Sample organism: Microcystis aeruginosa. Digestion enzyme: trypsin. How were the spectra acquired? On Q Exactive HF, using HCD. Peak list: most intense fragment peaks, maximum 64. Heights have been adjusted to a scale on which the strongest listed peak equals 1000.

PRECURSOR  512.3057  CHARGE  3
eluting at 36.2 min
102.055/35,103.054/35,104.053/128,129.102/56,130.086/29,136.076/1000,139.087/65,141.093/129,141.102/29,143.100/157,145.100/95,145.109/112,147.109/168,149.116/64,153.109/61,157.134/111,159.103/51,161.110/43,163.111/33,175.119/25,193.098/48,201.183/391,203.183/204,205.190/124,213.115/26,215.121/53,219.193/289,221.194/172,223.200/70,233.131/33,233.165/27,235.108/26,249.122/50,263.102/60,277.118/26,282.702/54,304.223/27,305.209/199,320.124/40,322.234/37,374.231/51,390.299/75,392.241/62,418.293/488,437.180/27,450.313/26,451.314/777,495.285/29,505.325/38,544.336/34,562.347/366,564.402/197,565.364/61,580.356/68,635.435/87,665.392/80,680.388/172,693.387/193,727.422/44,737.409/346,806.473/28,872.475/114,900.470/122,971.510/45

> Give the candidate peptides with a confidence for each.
{"(itraq8)-IFDGYALK(itraq8)": "99%"}

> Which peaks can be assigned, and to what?
136.076 [imm. Y], 235.108 [internal YA], 263.102 [internal FD], 282.702 [y2++], 305.209 [tag ion], 320.124 [internal FDG], 390.299 [a1+], 418.293 [b1+], 451.314 [y1+], 564.402 [y2+], 565.364 [b2+], 635.435 [y3+], 680.388 [b3+], 737.409 [b4+], 872.475 [a5+], 900.470 [b5+], 971.510 [b6+]